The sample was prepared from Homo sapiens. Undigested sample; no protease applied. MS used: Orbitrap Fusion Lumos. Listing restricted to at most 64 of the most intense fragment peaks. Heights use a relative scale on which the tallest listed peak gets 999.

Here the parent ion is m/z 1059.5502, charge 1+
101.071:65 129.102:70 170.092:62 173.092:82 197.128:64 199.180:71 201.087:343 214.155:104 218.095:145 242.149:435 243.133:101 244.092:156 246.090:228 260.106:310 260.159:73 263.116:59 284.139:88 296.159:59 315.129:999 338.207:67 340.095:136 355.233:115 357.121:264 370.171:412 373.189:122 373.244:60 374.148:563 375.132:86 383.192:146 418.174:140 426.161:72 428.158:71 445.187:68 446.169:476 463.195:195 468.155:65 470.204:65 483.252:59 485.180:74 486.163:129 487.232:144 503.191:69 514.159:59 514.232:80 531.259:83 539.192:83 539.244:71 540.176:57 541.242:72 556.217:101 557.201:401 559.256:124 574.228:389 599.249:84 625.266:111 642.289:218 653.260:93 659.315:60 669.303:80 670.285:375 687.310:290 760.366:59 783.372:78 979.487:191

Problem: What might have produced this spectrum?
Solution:
1. AENMQIIQL | 0.99

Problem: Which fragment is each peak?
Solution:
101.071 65 immonium Q
129.102 70 ?
170.092 62 ?
173.092 82 a2
197.128 64 ?
199.180 71 ?
201.087 343 b2
214.155 104 ?
218.095 145 ?
242.149 435 y2-H2O
243.133 101 ?
244.092 156 ?
246.090 228 ?
260.106 310 ?
260.159 73 y2
263.116 59 ?
284.139 88 ?
296.159 59 ?
315.129 999 b3
338.207 67 ?
340.095 136 ?
355.233 115 y3-H2O
357.121 264 int(ENM-H2O)
370.171 412 ?
373.189 122 int(MQI)
373.244 60 y3
374.148 563 int(NMQ)
375.132 86 int(ENM)
383.192 146 ?
418.174 140 a4
426.161 72 ?
428.158 71 b4-H2O
445.187 68 ?
446.169 476 b4
463.195 195 ?
468.155 65 ?
470.204 65 ?
483.252 59 ?
485.180 74 ?
486.163 129 ?
487.232 144 int(NMQI)
503.191 69 int(ENMQ)
514.159 59 ?
514.232 80 ?
531.259 83 ?
539.192 83 ?
539.244 71 ?
540.176 57 ?
541.242 72 ?
556.217 101 b5-H2O
557.201 401 b5-NH3
559.256 124 ?
574.228 389 b5
599.249 84 ?
625.266 111 ?
642.289 218 ?
653.260 93 ?
659.315 60 a6
669.303 80 b6-H2O
670.285 375 b6-NH3
687.310 290 b6
760.366 59 ?
783.372 78 b7-NH3
979.487 191 ?

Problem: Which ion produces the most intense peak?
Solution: The ion b3 gives the peak at m/z 315.129; it corresponds to the first 3 residues (AEN), charge 1+.

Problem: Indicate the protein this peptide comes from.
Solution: Centrosomal protein of 152 kDa (CEP152, O94986), residues 233 to 241.

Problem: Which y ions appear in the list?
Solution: y2 and y3.